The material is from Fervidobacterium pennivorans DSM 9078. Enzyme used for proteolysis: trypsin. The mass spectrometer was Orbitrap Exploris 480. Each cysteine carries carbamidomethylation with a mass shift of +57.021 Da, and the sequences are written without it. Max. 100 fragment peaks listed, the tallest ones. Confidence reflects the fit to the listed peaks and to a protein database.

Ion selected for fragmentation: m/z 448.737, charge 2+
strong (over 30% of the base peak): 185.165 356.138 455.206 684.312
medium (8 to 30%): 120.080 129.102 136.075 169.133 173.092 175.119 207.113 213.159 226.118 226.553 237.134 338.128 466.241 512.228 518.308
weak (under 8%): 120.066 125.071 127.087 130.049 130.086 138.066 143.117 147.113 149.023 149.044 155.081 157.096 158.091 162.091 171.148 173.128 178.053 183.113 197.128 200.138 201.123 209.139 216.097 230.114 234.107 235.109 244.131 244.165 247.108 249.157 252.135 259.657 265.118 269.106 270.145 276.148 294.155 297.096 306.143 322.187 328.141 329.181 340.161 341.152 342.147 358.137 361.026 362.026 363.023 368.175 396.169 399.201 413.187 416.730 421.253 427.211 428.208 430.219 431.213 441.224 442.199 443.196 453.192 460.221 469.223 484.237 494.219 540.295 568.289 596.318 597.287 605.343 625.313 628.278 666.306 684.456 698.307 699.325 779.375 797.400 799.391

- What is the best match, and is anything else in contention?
  VISMHVGPG
Confidence in the match: firm, 99%

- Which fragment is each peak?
  155.081 [y2-H2O] | 173.092 [y2] | 185.165 [a2] | 213.159 [b2] | 230.114 [y3] | 294.155 [internal HVG] | 329.181 [y4] | 338.128 [internal SMH-H2O] | 356.138 [internal SMH] | 368.175 [internal MHV] | 399.201 [y8²⁺] | 455.206 [internal SMHV] | 466.241 [y5] | 469.223 [internal ISMH] | 540.295 [a5] | 568.289 [b5] | 597.287 [y6] | 666.306 [y7-H2O] | 684.312 [y7] | 779.375 [y8-H2O] | 797.400 [y8]

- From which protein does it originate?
  EDD domain protein, DegV family (Ferpe_0426, H9UAM3), residues 274 to 282.